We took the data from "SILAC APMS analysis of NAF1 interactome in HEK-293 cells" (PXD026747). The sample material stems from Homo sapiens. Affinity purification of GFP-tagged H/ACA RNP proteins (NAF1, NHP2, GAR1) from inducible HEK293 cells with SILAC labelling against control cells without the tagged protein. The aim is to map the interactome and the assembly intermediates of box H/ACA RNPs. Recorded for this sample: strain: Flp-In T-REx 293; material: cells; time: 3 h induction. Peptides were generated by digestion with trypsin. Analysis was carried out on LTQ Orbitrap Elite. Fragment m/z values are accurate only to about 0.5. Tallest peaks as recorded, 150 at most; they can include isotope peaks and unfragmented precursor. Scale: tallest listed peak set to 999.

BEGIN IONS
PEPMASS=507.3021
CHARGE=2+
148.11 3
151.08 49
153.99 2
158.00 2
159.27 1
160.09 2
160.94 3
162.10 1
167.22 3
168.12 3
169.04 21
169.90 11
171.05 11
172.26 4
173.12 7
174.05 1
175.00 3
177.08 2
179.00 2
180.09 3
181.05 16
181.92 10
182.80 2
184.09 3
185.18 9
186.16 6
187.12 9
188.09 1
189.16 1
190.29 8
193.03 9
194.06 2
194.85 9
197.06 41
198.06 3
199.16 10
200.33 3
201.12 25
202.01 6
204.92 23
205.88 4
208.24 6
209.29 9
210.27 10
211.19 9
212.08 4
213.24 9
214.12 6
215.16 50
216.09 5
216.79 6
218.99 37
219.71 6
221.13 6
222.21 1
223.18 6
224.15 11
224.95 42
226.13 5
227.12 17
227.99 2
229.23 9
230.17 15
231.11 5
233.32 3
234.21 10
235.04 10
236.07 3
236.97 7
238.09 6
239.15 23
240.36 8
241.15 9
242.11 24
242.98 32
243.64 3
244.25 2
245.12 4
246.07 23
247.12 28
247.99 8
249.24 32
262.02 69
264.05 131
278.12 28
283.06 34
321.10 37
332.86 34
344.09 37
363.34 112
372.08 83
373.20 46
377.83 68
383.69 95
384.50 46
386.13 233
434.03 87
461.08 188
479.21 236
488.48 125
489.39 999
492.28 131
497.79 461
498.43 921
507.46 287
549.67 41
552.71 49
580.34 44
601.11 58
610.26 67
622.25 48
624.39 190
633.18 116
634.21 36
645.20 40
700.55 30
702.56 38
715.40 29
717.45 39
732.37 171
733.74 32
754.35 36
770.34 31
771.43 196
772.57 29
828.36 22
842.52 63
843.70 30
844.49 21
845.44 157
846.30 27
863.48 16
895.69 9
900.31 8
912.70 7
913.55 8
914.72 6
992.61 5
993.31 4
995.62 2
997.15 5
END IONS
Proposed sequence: EIFNFVLK(+4) (99%)
Mods: a SILAC label on K8 | Molecular formula: C50H72[2H]4N10O12 | Precursor mass error: +0.1 ppm | Intensity explained: 37% | Backbone bonds with an ion: 5 of 7 | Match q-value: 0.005 | Protein: DNA-dependent protein kinase catalytic subunit (PRKDC, P78527) | Protein positions: 247-254
Fragment matches: y1 (151.08) | a2 (215.16) | b2 (242.98) | y2 (264.05) | y3 (363.34) | b3-18 (372.08) | y6^2 (386.13) | y4-18 (492.28) | precursor-18^2 (498.43) | y5 (624.39) | b5-18 (633.18) | b6-18 (732.37) | y6-17 (754.35) | y6 (771.43) | y6 iso1 (772.57) | b7-18 (845.44)